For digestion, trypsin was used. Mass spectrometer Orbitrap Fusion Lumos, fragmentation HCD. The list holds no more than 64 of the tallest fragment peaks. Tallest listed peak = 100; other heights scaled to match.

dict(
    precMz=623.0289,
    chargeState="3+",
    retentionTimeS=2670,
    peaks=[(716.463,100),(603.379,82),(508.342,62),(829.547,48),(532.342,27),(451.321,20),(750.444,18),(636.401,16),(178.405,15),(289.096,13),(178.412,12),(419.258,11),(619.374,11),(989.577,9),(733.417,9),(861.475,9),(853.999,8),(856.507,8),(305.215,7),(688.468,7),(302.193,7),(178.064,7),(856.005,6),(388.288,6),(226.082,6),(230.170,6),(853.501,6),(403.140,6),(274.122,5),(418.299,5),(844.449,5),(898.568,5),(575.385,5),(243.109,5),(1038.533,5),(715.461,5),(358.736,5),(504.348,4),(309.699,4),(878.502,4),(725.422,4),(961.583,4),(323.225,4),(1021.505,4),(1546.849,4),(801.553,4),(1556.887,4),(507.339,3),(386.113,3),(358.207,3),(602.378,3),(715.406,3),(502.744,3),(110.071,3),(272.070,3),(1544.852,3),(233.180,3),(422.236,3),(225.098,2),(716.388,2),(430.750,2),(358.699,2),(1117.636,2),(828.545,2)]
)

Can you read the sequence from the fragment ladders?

Neutral precursor mass: 1866.065 Da, from m/z 623.0289 at charge 3+.

y-ion ladder, read starting at the C-terminus, from H2O plus a proton (19.018):
y1 451.321: +432.303 = K(+304.21)
y2 508.342: +57.021 = G
y3 636.401: +128.059 = Q
y4 750.444: +114.043 = N
y5 878.502: +128.058 = Q
y6 1038.533: +160.031 = C(+57.02)
MH+ - last y ion: 828.54 = residues not identified by this step

The b series goes from the N-terminus, and its starting value is a proton (1.007):
b1 419.258: +418.251 = N with the terminal +304.21
b2 532.342: +113.084 = L/I
b3 603.379: +71.037 = A
b4 716.463: +113.084 = L/I
b5 829.547: +113.084 = L/I
b6 989.577: +160.030 = C(+57.02)
b7 1117.636: +128.059 = Q

The peptide matched here is [TMTpro]-NLALLC[Carbamidomethyl]QNQGK[TMTpro]; its mass is calculated as 1866.064 Da. The ladders do not distinguish L from I.

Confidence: 99%
What each peak is:
716.463: b4
603.379: b3
508.342: y2
829.547: b5
532.342: b2
451.321: y1
750.444: y4
636.401: y3
289.096: int(C[Carbamidomethyl]Q)
419.258: b1
619.374: y3-NH3
989.577: b6
733.417: y4-NH3
861.475: y5-NH3
305.215: tag ion
688.468: a4
403.140: int(C[Carbamidomethyl]QN)
274.122: int(LC[Carbamidomethyl])
575.385: a3
243.109: int(QN)
1038.533: y6
504.348: a2
878.502: y5
961.583: a6
1021.505: y6-NH3
801.553: a5
422.236: y8+++
1117.636: b7